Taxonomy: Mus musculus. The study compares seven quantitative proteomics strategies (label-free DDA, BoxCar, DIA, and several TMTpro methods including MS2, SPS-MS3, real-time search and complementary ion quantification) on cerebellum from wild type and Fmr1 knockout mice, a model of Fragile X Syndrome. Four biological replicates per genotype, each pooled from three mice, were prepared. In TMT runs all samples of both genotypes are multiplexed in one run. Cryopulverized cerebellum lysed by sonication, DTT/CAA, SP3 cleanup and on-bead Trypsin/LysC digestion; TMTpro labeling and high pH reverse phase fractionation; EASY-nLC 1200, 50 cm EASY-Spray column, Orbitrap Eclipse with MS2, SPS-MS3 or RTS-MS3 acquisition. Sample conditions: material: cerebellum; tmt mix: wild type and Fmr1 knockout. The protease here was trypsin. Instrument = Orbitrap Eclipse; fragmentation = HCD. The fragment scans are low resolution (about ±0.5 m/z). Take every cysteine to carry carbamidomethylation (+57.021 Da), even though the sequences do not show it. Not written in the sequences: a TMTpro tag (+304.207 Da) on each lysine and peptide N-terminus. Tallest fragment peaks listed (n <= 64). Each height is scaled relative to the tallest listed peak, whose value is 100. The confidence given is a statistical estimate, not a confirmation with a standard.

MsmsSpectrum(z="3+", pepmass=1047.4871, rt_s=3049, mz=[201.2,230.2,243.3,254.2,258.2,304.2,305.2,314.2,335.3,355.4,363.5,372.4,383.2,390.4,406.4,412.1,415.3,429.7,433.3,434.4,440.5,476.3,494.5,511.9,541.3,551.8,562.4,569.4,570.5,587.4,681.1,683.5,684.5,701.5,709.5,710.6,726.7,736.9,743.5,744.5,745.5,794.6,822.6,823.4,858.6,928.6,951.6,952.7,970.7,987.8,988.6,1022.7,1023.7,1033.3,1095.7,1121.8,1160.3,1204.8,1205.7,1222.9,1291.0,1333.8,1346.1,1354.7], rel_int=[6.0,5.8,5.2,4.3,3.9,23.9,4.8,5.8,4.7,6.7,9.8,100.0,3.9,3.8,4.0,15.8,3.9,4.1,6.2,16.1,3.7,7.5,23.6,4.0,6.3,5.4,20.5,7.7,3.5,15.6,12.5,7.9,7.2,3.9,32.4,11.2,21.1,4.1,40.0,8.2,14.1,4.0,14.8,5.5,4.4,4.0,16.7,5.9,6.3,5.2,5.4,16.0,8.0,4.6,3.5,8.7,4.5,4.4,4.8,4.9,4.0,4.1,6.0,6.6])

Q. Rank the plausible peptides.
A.
#1 EQFIEAVTVSAGDEEEDEDGPREER (confidence 99%)

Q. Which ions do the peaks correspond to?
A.
m/z 372.4: y6^2
m/z 743.5: y6
m/z 709.5: b3
m/z 304.2: y2
m/z 494.5: y8^2
m/z 562.4: b2
m/z 951.6: b5
m/z 434.4: b1
m/z 1022.7: b6
m/z 412.1: b4^2
m/z 822.6: b4
m/z 745.5: y12^2
m/z 681.1: y11^2
m/z 710.6: b3 isotope
m/z 1121.8: b7
m/z 744.5: y6 isotope
m/z 1023.7: b6 isotope
m/z 433.3: y3
m/z 952.7: b5 isotope
m/z 823.4: b4 isotope
m/z 551.8: y9^2
m/z 1222.9: b8
m/z 1205.7: b8-NH3
m/z 1160.3: y21^2
m/z 1204.8: b8-H2O
m/z 858.6: y7
m/z 406.4: a1
m/z 415.3: y3-H2O
m/z 1095.7: y20^2

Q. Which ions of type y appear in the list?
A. y2, y3, y6, y7, y8, y9, y11, y12, y20 and y21.

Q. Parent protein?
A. Sodium/calcium exchanger 2 (Slc8a2, Q8K596), residues 693 to 717; the same sequence is also encoded elsewhere (other genes: 1).

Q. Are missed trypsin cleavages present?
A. 1 altogether: after R22.

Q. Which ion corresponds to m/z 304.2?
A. Ion: y2. m/z: 304.2. Corresponds to the last 2 residues (ER), charge 1+.